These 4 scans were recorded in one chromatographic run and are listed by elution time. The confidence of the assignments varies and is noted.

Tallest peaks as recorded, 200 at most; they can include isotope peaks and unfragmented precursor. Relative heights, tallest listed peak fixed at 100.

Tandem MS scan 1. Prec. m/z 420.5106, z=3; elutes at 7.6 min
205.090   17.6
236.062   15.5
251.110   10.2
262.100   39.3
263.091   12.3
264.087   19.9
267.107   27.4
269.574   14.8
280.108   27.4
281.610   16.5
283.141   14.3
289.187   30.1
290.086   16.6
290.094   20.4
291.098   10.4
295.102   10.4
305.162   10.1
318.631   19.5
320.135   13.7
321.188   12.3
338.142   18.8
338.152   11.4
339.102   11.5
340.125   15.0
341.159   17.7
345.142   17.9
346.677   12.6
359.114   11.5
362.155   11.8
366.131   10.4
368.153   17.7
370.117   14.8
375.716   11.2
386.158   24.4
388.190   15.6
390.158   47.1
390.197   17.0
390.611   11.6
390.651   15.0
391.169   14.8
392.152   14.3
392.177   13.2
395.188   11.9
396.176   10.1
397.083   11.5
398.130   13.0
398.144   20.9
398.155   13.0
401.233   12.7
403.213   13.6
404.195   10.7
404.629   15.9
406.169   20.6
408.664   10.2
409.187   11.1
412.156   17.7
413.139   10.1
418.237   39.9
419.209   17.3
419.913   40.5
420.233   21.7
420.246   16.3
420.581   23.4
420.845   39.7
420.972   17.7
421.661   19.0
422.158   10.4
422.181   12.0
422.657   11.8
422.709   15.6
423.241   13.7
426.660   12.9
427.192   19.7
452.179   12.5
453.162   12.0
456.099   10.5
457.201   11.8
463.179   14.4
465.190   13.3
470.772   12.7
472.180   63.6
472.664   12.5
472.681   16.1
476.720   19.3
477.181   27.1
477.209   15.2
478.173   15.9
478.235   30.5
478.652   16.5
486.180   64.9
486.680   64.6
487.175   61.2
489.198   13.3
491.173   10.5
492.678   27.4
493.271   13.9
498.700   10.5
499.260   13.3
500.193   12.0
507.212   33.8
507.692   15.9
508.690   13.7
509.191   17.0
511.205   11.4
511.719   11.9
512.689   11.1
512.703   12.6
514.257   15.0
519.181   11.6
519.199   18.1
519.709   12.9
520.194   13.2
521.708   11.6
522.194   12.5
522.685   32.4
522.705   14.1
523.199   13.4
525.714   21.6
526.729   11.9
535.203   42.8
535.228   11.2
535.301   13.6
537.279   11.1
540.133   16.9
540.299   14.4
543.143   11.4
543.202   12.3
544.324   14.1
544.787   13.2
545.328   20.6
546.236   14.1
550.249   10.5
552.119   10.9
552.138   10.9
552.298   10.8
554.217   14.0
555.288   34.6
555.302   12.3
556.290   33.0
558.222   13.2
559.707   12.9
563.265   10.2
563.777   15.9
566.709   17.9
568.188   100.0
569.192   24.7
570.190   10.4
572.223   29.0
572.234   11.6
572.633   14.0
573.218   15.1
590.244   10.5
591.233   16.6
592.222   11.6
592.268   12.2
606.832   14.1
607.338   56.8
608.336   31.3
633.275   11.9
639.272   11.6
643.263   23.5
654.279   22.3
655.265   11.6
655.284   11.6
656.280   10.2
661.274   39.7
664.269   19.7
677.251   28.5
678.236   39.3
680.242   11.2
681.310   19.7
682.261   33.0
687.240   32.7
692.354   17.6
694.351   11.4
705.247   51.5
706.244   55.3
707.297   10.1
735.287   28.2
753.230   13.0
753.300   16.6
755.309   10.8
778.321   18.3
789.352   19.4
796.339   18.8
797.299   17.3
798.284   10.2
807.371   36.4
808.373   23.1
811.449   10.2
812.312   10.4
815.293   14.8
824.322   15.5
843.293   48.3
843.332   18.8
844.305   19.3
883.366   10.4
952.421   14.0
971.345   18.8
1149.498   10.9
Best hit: C(cam)FYD(-h2o)HHEAAK (prob. 0.75)
Assignments: a2+ = 280.108, y3+ = 289.187, b2-H2O+ = 290.094, y6++ = 346.677, y7++ = 395.188, internal YD(-h2o)H = 398.144, internal HEAA = 409.187, y4+ = 418.237, b3-H2O+ = 453.162, y8++ = 476.720, b7-H2O++ = 477.181, b7++ = 486.180, b7++ 13C = 486.680, b8-H2O++ = 512.689, internal YD(-h2o)HH = 535.203, y5-H2O+ = 537.279, y9++ = 550.249, y5+ = 555.288, b4+ = 568.188, b4+ 13C = 569.192, a5+ = 677.251, b5-H2O+ = 687.240, y6+ = 692.354, b5+ = 705.247, y7+ = 789.352, y8+ = 952.421, b7+ = 971.345

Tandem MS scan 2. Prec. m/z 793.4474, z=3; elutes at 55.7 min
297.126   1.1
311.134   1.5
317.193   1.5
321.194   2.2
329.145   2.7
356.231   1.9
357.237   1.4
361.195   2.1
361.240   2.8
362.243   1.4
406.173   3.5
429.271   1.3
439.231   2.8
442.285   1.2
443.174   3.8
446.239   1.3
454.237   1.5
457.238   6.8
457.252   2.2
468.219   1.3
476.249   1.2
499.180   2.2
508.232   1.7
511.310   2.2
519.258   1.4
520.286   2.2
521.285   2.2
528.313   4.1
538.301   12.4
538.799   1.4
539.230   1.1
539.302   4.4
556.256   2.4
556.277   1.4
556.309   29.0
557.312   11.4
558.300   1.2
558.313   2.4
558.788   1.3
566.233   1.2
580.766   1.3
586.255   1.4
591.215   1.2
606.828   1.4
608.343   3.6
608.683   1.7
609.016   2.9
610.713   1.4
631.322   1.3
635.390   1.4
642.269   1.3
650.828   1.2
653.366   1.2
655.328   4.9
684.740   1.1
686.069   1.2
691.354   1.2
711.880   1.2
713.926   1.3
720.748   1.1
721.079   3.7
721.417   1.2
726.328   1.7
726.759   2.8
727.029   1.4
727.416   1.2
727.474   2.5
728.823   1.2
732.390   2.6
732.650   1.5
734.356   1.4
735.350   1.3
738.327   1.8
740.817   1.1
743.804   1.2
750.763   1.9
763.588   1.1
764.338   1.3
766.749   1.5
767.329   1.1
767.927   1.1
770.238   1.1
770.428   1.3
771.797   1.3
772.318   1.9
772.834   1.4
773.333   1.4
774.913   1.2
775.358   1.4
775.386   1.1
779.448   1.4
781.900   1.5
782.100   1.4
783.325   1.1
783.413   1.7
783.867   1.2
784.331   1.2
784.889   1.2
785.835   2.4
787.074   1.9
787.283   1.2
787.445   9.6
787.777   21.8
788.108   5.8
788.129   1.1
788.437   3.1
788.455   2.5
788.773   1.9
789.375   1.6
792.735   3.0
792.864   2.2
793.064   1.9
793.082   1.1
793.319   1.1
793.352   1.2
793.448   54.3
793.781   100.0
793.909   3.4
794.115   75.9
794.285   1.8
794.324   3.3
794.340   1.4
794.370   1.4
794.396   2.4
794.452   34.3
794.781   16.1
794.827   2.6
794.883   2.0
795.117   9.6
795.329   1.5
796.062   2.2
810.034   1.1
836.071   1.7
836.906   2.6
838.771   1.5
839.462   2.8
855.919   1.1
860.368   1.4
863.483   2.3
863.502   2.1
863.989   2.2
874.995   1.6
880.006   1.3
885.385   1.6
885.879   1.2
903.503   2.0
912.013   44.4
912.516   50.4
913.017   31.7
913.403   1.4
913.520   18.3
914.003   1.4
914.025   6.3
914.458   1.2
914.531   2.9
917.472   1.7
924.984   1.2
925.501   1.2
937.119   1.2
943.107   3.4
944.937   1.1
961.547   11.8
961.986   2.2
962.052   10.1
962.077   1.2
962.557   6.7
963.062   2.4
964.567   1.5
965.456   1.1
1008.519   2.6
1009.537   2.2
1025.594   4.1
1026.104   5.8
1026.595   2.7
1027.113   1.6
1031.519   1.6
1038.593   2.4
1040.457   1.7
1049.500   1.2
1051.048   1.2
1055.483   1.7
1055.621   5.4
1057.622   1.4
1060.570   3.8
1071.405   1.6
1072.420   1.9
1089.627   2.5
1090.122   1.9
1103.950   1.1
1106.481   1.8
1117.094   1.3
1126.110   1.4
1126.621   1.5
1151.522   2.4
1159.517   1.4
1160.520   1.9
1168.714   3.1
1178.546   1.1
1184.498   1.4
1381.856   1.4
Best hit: EAQKVPGC(pam)QVVLGDRPVGITLK (prob. 0.35)
Assignments: b3-H2O+ = 311.134, b3+ = 329.145, internal QKV = 356.231, y3+ = 361.240, y3+ 13C = 362.243, b4-H2O+ = 439.231, y8++ = 442.285, b4+ = 457.238, y10++ = 528.313, b5-H2O+ = 538.301, b5-H2O+ 13C = 539.302, internal PGC(pam)QV = 556.256, b10++ = 556.277, b5+ = 556.309, b5+ 13C = 557.312, b5+ 13C2 = 558.313, b6+ = 653.366, y7+ = 727.474, p-H2O+++ = 787.445, p-NH3+++ = 787.777, p-NH3+++ 13C = 788.108, p-NH3+++ 13C2 = 788.437, p-NH3+++ 13C3 = 788.773, p+++ = 793.448, p+++ 13C = 793.781, p+++ 13C2 = 794.115, y16++ = 863.483, y16++ 13C = 863.989, y17-NH3++ = 903.503, y17++ = 912.013, y17++ 13C = 912.516, y17++ 13C2 = 913.017, y17++ 13C3 = 913.520, y18++ = 961.547, y18++ 13C = 962.052, y18++ 13C2 = 962.557, y18++ 13C3 = 963.062, b19++ = 1009.537, y19++ = 1025.594, y19++ 13C = 1026.104, y10-NH3+ = 1038.593, b20-H2O++ = 1051.048, y10+ = 1055.621, y20++ = 1089.627, y20++ 13C = 1090.122, y11+ = 1168.714

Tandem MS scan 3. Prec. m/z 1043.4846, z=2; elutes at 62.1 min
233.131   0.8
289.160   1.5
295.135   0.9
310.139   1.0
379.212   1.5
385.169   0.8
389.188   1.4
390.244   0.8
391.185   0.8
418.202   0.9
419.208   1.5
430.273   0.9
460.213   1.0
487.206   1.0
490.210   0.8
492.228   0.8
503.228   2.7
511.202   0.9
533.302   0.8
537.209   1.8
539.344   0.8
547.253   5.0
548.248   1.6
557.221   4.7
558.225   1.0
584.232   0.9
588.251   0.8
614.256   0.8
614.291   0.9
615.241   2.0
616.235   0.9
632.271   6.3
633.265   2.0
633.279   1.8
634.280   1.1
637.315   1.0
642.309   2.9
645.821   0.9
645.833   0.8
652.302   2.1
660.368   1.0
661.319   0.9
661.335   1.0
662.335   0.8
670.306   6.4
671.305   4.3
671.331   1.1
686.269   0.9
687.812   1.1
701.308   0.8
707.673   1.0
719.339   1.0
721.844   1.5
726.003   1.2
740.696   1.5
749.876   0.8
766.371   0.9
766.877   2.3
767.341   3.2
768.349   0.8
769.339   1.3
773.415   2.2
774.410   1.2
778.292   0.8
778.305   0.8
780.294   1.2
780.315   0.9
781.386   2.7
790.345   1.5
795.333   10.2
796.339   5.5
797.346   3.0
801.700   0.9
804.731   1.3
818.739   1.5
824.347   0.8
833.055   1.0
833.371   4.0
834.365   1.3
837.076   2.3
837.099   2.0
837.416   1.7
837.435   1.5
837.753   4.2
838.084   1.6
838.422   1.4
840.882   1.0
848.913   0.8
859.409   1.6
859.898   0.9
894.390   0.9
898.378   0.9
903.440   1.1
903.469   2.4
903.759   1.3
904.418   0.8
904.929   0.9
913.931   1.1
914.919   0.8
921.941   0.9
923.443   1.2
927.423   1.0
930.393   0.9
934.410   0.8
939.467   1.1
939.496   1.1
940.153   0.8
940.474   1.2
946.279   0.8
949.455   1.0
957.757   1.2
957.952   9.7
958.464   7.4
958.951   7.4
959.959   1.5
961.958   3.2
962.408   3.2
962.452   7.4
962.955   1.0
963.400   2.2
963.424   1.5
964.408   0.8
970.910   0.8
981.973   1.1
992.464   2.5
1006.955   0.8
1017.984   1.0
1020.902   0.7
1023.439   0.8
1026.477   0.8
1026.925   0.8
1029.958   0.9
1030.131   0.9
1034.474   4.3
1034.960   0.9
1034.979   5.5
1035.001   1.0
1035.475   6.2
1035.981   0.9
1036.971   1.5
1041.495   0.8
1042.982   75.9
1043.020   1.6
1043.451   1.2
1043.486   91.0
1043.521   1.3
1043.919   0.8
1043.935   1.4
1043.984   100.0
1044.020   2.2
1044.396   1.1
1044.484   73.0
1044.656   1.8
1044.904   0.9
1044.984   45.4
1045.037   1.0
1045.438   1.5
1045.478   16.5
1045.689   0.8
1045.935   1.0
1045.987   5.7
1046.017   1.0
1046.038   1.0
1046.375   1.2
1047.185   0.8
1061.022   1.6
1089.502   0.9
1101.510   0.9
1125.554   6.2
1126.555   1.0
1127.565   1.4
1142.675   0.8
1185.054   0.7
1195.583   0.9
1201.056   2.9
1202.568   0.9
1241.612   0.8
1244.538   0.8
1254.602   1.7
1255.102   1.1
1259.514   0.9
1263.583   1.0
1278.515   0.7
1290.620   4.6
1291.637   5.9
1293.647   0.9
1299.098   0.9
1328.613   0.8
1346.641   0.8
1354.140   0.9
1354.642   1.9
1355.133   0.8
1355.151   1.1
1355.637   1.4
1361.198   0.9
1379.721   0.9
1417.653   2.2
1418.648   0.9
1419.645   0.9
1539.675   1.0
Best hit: YPQNEYPYQQ(deam)LIEENR via the M+1 peak (prob. 0.50); alternatively YPQNEYPYQ(deam)QLIEENR via the M+1 peak (prob. 0.40)
Assignments (top candidate): a2+ = 233.131, y2+ = 289.160, b3+ = 389.188, y3+ = 418.202, b4+ = 503.228, y4+ = 547.253, b5-H2O+ = 614.256, b5-NH3+ = 615.241, b5+ = 632.271, b5+ 13C = 633.279, b5+ 13C2 = 634.280, y10-NH3++ = 637.315, y5-H2O+ = 642.309, y10++ = 645.821, a6+ = 767.341, a6+ 13C = 768.349, y6+ = 773.415, b6-NH3+ = 778.305, b6+ = 795.333, b6+ 13C = 796.339, b6+ 13C2 = 797.346, y14-NH3++ = 904.418, p-NH3++ = 1034.474, p-NH3++ 13C = 1034.979, p-NH3++ 13C2 = 1035.475, p-NH3++ 13C3 = 1035.981, p++ = 1042.982, p++ 13C = 1043.486, y10+ = 1290.620

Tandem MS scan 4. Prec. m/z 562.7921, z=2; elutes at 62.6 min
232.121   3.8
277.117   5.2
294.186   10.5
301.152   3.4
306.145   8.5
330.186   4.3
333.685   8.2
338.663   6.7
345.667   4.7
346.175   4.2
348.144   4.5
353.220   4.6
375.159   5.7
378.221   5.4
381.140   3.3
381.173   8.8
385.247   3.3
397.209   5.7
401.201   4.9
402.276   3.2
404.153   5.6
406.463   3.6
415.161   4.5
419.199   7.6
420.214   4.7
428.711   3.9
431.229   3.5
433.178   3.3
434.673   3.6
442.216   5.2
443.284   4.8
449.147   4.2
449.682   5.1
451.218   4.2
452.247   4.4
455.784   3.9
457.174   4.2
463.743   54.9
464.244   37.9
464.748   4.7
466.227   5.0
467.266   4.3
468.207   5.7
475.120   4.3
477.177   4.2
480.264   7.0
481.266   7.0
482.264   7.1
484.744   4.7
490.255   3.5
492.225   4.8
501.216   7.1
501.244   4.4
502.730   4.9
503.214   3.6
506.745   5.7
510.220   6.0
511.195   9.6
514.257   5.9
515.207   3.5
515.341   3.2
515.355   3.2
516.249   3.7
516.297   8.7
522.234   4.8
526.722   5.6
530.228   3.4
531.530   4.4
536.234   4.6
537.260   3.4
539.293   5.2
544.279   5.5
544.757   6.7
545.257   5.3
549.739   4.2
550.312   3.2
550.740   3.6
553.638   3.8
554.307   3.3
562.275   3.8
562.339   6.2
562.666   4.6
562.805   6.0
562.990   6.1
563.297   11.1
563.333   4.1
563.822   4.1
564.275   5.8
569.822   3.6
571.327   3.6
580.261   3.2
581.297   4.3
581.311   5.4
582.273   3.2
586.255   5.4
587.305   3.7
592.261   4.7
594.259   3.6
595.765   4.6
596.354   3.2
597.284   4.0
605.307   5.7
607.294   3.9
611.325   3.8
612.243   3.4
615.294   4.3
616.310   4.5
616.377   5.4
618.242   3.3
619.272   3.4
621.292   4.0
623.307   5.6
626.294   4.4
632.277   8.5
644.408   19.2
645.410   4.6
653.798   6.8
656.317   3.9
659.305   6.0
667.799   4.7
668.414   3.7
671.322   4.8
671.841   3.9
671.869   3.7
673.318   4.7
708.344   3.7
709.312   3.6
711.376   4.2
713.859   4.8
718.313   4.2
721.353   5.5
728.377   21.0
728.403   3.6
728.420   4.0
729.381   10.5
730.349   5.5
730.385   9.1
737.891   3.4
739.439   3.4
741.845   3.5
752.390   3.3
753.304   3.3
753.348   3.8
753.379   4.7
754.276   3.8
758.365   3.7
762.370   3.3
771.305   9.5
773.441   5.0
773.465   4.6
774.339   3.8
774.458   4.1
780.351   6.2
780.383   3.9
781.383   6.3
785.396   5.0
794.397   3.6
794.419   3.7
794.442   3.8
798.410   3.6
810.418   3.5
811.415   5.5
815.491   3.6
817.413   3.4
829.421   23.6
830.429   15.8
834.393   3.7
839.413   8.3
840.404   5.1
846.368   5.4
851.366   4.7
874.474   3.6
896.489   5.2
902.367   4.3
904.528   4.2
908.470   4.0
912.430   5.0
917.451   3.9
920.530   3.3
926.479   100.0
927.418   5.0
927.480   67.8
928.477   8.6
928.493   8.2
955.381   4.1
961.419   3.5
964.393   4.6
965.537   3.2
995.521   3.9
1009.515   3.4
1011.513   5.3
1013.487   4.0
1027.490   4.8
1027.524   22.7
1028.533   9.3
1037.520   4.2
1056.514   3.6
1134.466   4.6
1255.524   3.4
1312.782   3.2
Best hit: PTPTFTWFK (prob. 0.99)
Assignments: y2+ = 294.186, internal PTF = 346.175, b4+ = 397.209, y7++ = 463.743, y7++ 13C = 464.244, y7++ 13C2 = 464.748, y3+ = 480.264, b5+ = 544.279, y4-H2O+ = 563.297, y4+ = 581.311, internal FTWF = 582.273, y5+ = 728.377, y5+ 13C = 729.381, y5+ 13C2 = 730.385, y6-H2O+ = 811.415, y6+ = 829.421, y6+ 13C = 830.429, y7-H2O+ = 908.470, y7+ = 926.479, y7+ 13C = 927.480, y7+ 13C2 = 928.477, y8-H2O+ = 1009.515, y8+ = 1027.524, y8+ 13C = 1028.533

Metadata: The sample originates from Adineta vaga. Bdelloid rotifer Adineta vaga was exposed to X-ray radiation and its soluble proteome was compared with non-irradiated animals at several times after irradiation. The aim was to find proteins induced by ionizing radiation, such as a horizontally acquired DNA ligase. Conditions of this sample: material: whole animal soluble protein extract. The proteins were cleaved with trypsin. Analysis was carried out on timsTOF Pro.